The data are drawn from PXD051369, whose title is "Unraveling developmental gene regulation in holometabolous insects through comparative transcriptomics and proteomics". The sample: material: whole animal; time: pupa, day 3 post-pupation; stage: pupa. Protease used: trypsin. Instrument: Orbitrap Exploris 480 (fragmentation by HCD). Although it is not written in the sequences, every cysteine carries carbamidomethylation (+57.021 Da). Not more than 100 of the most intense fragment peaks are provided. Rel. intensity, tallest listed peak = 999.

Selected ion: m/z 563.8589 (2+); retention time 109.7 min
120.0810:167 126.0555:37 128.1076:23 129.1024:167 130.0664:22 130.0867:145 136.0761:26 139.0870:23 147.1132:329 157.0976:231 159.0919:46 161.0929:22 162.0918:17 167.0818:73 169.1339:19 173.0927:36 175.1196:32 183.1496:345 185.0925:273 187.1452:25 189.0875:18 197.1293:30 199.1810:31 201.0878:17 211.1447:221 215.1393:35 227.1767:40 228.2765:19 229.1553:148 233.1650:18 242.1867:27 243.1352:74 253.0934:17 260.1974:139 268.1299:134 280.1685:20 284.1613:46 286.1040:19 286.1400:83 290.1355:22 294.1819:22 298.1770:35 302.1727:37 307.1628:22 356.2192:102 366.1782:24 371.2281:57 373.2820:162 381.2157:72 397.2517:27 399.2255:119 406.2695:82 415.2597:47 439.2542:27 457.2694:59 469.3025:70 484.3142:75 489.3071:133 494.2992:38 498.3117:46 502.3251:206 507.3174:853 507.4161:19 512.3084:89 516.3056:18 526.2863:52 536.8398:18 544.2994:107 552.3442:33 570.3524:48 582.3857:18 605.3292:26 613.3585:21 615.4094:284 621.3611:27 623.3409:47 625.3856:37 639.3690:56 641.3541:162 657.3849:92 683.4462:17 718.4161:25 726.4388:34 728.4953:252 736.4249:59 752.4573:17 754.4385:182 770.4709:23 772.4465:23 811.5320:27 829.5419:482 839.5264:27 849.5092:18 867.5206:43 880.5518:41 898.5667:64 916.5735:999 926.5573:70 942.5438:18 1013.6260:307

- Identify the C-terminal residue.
  Lysine, K.

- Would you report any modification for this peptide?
  None to report.

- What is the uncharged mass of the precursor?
  Result 1125.703 Da; calc: (m/z − 1.00728) × 2.

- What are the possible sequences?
  LPSTLIELLK (99%)

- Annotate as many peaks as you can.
  y1+	147.1132
y2+	260.1974
y3+	373.2820
y4+	502.3251
y5+	615.4094
y6+	728.4953
y7+	829.5419
y8+	916.5735
y9+	1013.6260
y9++	507.3174
b2+	211.1447
b3+	298.1770
b4+	399.2255
b5+	512.3084
b7+	754.4385
b8+	867.5206
y1-H2O+	129.1024
y1-NH3+	130.0867
y2-H2O+	242.1867
y4-H2O+	484.3142
y7-H2O+	811.5320
y7-H2O++	406.2695
y8-H2O+	898.5667
y9-H2O++	498.3117
b3-H2O+	280.1685
b4-H2O+	381.2157
b5-H2O+	494.2992
b7-H2O+	736.4249
b8-H2O+	849.5092
a2+	183.1496
a4+	371.2281
a7+	726.4388
a8+	839.5264
int. PS-CO	157.0976
int. ST-CO	161.0929
int. PS-H2O	167.0818
int. PS	185.0925
int. TL-CO	187.1452
int. ST	189.0875
int. TL-H2O	197.1293
int. LI-CO	199.1810
int. TL	215.1393
int. LI	227.1767
int. IE	243.1352
int. PST-H2O	268.1299
int. STL-H2O	284.1613
int. PST	286.1400
int. STL	302.1727
int. LIE	356.2192
int. STLI	415.2597
int. TLIE	457.2694
int. LIEL	469.3025
int. PSTLIE	641.3541

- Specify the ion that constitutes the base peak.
  Assignment for m/z 916.5735: y8+, i.e. the last 8 residues (STLIELLK), charge 1+.

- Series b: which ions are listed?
  b2, b3, b4, b5, b7 and b8.